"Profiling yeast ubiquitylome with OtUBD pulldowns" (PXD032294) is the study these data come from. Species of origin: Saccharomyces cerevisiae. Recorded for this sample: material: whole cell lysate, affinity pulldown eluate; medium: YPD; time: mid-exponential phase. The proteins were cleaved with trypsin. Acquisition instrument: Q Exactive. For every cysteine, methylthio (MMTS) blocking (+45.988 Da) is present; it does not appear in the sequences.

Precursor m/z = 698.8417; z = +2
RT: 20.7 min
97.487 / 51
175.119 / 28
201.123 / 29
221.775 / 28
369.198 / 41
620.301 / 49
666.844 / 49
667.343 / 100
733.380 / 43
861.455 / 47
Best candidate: VTSM[+15.9949]TQLNHHGR, probability 99%
Modifications: oxidation on M4; Formula: C56H93N21O19S; Mass error: +0.8 ppm; Share of listed intensity explained: 62%; Bonds covered: 6 of 11; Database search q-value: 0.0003; Source protein: Beta-glucan synthesis-associated protein KRE6 (KRE6, P32486); Protein's organism: Saccharomyces cerevisiae; Residues whose order the peaks leave open: V1-T2, S3-T5, N8-H9, H10-G11
Peak assignments: 175.119 = y1+, 369.198 = y3+, 620.301 = y5+, 733.380 = y6+, 861.455 = y7+, 201.123 = b2+, 666.844 = parent-CH4SO++